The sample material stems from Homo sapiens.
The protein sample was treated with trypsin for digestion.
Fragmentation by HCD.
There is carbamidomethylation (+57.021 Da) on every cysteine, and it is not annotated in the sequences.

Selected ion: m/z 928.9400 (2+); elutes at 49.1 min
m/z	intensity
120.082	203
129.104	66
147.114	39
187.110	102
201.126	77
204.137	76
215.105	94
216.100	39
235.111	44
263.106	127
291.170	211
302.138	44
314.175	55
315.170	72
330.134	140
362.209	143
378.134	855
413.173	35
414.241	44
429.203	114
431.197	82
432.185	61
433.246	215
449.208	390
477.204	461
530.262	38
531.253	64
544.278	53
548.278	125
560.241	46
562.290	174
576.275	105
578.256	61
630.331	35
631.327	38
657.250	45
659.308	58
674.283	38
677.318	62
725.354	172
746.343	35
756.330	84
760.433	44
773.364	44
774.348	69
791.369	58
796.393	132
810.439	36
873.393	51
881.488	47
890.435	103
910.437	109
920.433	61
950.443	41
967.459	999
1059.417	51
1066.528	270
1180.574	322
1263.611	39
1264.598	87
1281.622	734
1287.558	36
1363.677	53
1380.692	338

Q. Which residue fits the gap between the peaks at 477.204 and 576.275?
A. A residue mass of 99.068, that of valine (V), matches the observed gap of 99.071.

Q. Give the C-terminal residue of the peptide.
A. Lysine (K)

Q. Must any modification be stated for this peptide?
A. No.

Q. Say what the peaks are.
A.
y1 +K	147.114
y2 +G	204.137
y3 +S	291.170
y4 +A	362.209
y5 +A	433.246
y6 +E	562.290
y7 +Y	725.354
y8 +A	796.393
y9 +N	910.437
y10 +G	967.459
y11 +V	1066.528
y12 +N	1180.574
y13 +T	1281.622
y14 +V	1380.692
b2 +FD	263.106
b3 +D	378.134
b4 +V	477.204
b5 +V	576.275
b6 +T	677.318
b7 +N	791.369
b8 +V	890.435
y1-18	129.104
y2-17	187.110
y6-18	544.278
y13-18	1263.611
y13-17	1264.598
y14-17	1363.677
b6-18	659.308
a2	235.111
a4	449.208
a5	548.278
prec-17^2	920.433
internal-VT	201.126
internal-DV	215.105
internal-TN	216.100
internal-DVV	314.175
internal-VTN	315.170
internal-DDV	330.134
internal-VVTN	414.241
internal-DDVV	429.203
immonium F	120.082

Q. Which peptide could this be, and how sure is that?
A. FDDVVTNVGNAYEAASGK (confidence 99%)

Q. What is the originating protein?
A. Complement C1q-like protein 4 (C1QL4, Q86Z23), residues 128 to 145.

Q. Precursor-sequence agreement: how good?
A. The deviation from the calculated m/z of 928.9367 is +3.6 ppm.